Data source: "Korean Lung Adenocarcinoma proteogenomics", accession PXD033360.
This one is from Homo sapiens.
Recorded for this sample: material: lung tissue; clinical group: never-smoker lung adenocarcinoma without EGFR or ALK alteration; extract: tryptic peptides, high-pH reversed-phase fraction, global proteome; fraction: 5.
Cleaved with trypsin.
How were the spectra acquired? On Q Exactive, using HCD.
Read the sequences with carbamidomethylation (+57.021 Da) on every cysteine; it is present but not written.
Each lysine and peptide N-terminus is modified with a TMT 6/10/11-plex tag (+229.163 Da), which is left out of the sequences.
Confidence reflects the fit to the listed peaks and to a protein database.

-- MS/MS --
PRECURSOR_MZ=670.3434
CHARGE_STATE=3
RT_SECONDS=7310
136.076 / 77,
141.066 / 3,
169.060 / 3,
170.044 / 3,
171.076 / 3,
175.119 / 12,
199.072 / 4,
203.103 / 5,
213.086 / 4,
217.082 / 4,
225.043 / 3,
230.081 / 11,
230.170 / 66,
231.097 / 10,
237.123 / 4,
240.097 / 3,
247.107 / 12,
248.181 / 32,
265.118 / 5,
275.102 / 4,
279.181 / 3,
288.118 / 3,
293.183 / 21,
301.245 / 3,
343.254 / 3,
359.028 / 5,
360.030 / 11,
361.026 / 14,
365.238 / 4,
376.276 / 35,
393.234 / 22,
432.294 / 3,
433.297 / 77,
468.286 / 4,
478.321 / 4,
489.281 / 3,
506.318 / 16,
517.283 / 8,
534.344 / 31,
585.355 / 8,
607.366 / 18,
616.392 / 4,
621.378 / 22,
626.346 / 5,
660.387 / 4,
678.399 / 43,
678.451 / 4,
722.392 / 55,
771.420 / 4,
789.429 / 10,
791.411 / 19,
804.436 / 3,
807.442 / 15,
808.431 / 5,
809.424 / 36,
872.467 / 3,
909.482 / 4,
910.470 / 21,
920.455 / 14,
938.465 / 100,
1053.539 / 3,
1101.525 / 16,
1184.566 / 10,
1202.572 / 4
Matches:
  YLTDSEYTEGSTGK, 0.99
Calculated monoisotopic mass: 2008.0043 Da | Cleavages seen: 13 of 13 | Protein match: Transient receptor potential cation channel subfamily V member 2 (TRPV2, Q9Y5S1) | Protein positions: 104-117 | Taxon: Homo sapiens | Residues whose order the peaks leave open: none
Fragment assignments:
ion	m/z
b6	938.465
y2	433.297
Y immonium	136.076
cleaved tag	230.170
b4	722.392
y5	678.399
b5	809.424
y1	376.276
y3	534.344
y4	621.378
b1	393.234
a6	910.470
b5-H2O	791.411
b3	607.366
b2	506.318
b7	1101.525
y6	807.442
b6-H2O	920.455
internal YT-H2O	247.107
y6-H2O	789.429
b8-H2O	1184.566
internal TE	231.097
internal TE-CO	203.103
internal YT	265.118
internal TD-H2O	199.072
internal TE-H2O	213.086
internal YT-CO	237.123
a1	365.238
internal TD	217.082
b8	1202.572
y5-H2O	660.387
a2	478.321
y8-H2O	1053.539
internal TEG	288.118